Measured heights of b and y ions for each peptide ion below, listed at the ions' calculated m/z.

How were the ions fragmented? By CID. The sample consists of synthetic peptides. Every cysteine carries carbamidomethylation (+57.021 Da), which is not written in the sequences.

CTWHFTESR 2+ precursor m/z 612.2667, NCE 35
175.119	74 y1
246.624	74 y4++
262.151	666 y2
388.688	259 y6++
391.194	74 y3
448.165	148 b3
481.728	407 y7++
492.241	481 y4
525.211	111 b8++
532.251	74 y8++
585.224	555 b4
639.310	962 y5
732.292	259 b5
776.369	851 y6
833.340	74 b6
962.448	999 y7
1049.415	148 b8

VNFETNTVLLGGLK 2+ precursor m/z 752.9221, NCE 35
214.119	30 b2
260.197	20 y2
317.218	90 y3
361.187	160 b3
374.240	529 y4
487.324	390 y5
490.230	170 b4
591.277	70 b5
600.408	759 y6
646.366	480 y12++
699.476	370 y7
703.388	140 y13++
705.320	90 b6
800.524	300 y8
806.368	80 b7
905.436	140 b8
914.567	519 y9
1015.615	999 y10
1018.520	120 b9
1131.604	230 b10
1144.657	549 y11
1188.626	70 b11
1245.647	30 b12
1291.726	689 y12
1358.731	60 b13
1405.769	10 y13

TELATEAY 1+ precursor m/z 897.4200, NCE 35
344.182	18 b3
415.219	54 b4
483.209	91 y4
516.266	73 b5
554.246	36 y5
645.309	563 b6
667.330	218 y6
716.346	999 b7

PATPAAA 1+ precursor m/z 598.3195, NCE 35
169.097	20 b2
232.129	30 y3
270.145	80 b3
329.182	999 y4
430.230	250 y5
438.235	160 b5
509.272	799 b6

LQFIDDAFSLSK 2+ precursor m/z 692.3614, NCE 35
234.145	20 y2
242.150	230 b2
347.229	10 y3
389.218	180 b3
434.261	90 y4
502.302	60 b4
571.790	30 y10++
581.329	50 y5
617.329	40 b5
635.819	60 y11++
652.366	50 y6
732.356	30 b6
767.393	80 y7
803.393	20 b7
882.420	310 y8
950.462	40 b8
995.504	290 y9
1037.494	10 b9
1142.573	999 y10
1150.578	30 b10
1237.610	10 b11

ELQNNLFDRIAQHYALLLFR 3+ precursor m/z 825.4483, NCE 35
243.134	20 b2
322.187	80 y2
331.223	20 y5++
371.193	10 b3
435.271	120 y3
485.235	30 b4
516.803	350 y8++
548.355	250 y4
565.783	80 b9++
580.832	90 y9++
599.278	100 b5
616.351	170 y10++
622.325	50 b10++
657.844	60 b11++
661.440	330 y5
672.893	20 y11++
712.362	170 b6
721.873	30 b12++
732.477	979 y6
750.944	999 y12++
790.402	330 b13++
808.457	380 y13++
871.934	280 b14++
881.991	619 y14++
895.540	929 y7
907.453	320 b15++
938.533	320 y15++
963.995	170 b16++
974.458	60 b8
995.555	270 y16++
1020.537	90 b17++
1032.599	400 y8
1052.576	799 y17++
1077.079	220 b18++
1116.605	340 y18++
1130.559	40 b9
1150.613	80 b19++
1160.657	190 y9
1231.695	100 y10
1243.643	90 b10
1314.680	120 b11
1344.779	20 y11
1442.739	210 b12